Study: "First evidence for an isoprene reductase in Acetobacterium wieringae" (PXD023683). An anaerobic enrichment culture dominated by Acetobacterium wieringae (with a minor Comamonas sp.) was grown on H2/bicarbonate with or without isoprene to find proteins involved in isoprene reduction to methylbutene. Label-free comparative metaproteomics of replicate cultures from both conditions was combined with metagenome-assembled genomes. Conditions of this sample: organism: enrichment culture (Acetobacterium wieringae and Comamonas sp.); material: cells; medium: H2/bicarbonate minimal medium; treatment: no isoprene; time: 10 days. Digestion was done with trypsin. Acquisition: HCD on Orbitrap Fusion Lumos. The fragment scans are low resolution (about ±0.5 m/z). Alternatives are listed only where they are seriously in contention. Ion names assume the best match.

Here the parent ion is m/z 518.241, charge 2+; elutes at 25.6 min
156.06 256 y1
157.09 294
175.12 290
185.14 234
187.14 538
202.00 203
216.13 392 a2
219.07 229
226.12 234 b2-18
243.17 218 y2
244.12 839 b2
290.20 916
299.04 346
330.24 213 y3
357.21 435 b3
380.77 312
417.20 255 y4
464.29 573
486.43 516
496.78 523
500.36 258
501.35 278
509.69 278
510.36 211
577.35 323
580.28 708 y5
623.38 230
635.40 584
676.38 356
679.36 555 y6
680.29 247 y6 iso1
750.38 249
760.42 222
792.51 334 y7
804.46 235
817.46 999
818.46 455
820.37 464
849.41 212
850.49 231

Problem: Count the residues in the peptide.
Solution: The peptide is 9 residues long.

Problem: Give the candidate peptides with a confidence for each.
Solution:
- NELVYSSSH, probability 99%

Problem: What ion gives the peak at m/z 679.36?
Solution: m/z 679.36 is y6: the last 6 residues (VYSSSH), charge 1+.

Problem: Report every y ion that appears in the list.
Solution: y1, y2, y3, y4, y5, y6 and y7.